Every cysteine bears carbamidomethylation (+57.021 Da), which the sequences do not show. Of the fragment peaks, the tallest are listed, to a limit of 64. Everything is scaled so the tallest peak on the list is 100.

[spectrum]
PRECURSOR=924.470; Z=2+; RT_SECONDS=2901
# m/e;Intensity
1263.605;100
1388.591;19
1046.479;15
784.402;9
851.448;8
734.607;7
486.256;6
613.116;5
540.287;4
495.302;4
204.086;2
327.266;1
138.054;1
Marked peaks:
- y8, 784.402
- y12, 1263.605
- b5, 486.256
Rank 1: VGDTLVFNFASGAHDVAK
Chance of being right: 60%
Other possibilities: something unlisted (40%)
Neutral mass: 1846.925 Da

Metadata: Cleavage enzyme: trypsin. Instrument of acquisition: Q Exactive.